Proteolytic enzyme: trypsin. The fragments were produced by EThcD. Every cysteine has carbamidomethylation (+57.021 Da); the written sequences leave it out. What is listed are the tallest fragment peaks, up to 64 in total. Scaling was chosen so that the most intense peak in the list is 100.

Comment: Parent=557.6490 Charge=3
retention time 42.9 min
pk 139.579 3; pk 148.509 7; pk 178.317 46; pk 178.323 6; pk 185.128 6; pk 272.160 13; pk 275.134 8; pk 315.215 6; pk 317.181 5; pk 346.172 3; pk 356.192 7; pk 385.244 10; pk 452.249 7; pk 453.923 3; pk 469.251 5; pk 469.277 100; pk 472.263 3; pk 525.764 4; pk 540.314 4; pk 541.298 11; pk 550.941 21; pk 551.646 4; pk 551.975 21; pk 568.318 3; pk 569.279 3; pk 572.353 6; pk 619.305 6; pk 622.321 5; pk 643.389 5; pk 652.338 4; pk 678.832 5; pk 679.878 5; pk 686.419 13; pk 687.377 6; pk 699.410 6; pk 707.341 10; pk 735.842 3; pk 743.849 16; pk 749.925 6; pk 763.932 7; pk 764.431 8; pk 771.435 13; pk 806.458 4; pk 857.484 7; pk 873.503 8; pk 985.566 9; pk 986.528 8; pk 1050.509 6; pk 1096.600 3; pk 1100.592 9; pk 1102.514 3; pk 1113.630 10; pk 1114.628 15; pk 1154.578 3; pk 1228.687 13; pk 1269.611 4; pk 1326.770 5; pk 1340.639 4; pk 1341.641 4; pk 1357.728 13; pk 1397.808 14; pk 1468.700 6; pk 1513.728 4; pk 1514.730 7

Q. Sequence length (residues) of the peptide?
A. Residue count: 15.

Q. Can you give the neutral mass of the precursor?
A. Mass (neutral) 1669.925 Da, computed as (m/z − 1.00728) × 3.

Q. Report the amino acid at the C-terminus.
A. Lysine, K.

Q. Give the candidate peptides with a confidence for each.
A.
* QEAVLKEGIDKELAK: almost certain, 99%

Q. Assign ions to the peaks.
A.
873.503 y8
315.215 z3
572.353 z5
687.377 z6
857.484 z8
986.528 z9
1114.628 z10
1326.770 z12
1397.808 z13
699.410 z13²⁺
763.932 z14²⁺
541.298 b5
275.134 c2
346.172 c3
686.419 c6
985.566 c9
1100.592 c10
1228.687 c11
1357.728 c12
771.435 c14²⁺
551.646 parent-H2O³⁺
551.975 parent-NH3³⁺
764.431 z14²⁺ iso1

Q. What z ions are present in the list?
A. z3, z5, z6, z8, z9, z10, z12, z13 and z14.

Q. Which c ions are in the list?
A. c2, c3, c6, c9, c10, c11, c12 and c14.